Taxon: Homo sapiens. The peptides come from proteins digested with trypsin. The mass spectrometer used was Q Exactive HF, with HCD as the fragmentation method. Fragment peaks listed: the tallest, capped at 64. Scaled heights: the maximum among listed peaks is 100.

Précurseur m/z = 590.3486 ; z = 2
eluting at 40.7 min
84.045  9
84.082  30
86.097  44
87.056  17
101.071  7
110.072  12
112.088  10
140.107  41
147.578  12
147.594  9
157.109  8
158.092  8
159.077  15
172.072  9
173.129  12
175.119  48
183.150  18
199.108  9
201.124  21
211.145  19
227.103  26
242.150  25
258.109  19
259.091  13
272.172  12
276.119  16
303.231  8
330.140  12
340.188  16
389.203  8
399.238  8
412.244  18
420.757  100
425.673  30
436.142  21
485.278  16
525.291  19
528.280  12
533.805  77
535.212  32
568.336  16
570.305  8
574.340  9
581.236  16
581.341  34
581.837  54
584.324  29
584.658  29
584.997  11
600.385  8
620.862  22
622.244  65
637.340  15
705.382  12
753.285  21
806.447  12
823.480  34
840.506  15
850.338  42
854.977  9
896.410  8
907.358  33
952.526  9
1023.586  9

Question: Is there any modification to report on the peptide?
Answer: No modification to report.

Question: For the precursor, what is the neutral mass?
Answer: 1178.683 Da = 2 × (m/z − 1.00728).

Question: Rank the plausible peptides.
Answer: LPEPTTRLPR (prob. 0.99)

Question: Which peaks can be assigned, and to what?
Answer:
84.045  E-18 immonium
86.097  L/I immonium
112.088  R-17 immonium
157.109  y1-18
158.092  y1-17
175.119  y1
183.150  a2
211.145  b2
272.172  y2
340.188  b3
412.244  y7-17^2
420.757  y7^2
485.278  y8^2
525.291  y9-17^2
533.805  y9^2
581.341  parent-18^2
581.837  parent-17^2
823.480  y7-17
840.506  y7
952.526  y8-17

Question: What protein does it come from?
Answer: Ribosome biogenesis regulatory protein homolog (RRS1, Q15050), residues 92 to 101.